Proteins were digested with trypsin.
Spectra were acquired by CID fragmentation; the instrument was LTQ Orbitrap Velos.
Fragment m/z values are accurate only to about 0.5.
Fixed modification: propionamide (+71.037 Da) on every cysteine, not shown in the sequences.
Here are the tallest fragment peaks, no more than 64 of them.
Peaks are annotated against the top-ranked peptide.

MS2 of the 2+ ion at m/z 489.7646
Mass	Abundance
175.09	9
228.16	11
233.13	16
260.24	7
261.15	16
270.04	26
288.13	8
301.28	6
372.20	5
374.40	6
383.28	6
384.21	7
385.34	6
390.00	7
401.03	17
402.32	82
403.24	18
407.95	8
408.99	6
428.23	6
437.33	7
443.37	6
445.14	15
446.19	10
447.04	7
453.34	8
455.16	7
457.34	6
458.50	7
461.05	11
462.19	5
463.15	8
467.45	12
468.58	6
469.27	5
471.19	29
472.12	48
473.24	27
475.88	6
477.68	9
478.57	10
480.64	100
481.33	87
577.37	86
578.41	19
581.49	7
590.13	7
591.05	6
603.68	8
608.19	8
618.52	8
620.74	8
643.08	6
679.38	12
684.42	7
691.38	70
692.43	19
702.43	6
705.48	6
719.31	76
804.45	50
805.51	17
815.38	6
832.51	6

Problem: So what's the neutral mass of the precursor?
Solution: It comes to 977.515 Da, via (m/z − 1.00728) × 2.

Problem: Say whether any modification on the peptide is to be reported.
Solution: No, none.

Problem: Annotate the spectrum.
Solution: y5+ (577.37), y6+ (691.38), y7+ (804.45), b2+ (175.09), b3+ (288.13), b4+ (402.32), b7+ (719.31), b8+ (832.51), b4-H2O+ (384.21), b8-NH3+ (815.38), p-H2O++ (480.64), b4+ M+1 (403.24), y5+ M+1 (578.41), y6+ M+1 (692.43), y7+ M+1 (805.51)

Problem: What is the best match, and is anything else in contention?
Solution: {"SSLNPGYIK": "99%"}